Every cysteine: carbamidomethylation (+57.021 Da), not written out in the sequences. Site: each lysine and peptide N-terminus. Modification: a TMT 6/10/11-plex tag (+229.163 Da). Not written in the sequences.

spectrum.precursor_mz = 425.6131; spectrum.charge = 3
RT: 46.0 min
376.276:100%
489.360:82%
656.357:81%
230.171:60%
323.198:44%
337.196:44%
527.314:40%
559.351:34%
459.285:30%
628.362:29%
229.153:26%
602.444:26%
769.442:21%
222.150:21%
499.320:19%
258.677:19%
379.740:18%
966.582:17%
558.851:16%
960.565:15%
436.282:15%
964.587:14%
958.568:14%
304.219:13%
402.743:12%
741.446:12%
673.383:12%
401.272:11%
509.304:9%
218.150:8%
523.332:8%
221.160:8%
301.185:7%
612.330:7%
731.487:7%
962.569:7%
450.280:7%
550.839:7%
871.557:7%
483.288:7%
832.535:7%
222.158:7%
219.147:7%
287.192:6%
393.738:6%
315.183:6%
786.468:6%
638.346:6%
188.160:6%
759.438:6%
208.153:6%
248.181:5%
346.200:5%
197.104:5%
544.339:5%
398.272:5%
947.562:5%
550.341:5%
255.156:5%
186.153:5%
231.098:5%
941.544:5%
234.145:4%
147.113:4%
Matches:
1. GRTELLK (medium)
2. GRTEILK (very low)
The I/L forms fit the peaks equally well.
Observed mass: 1273.817 Da
Marked peaks (top candidate):
- 222.150: b(2)++
- 230.171: intact tag
- 231.098: int. TE
- 287.192: b(1)
- 337.196: b(4)++
- 376.276: y(1)
- 393.738: b(5)++
- 450.280: b(6)++
- 489.360: y(2)
- 527.314: b(3)-NH3
- 544.339: b(3)
- 602.444: y(3)
- 656.357: b(4)-NH3
- 673.383: b(4)
- 731.487: y(4)
- 769.442: b(5)-NH3
- 786.468: b(5)
- 832.535: y(5)

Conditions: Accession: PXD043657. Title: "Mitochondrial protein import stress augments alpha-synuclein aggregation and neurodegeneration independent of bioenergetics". Sample from Mus musculus. Sample conditions: material: spinal cord, Triton X-100 insoluble fraction; extract: 0.5% Triton X-100 insoluble fraction. Protease used: trypsin. The peptides were measured on Orbitrap Fusion Lumos.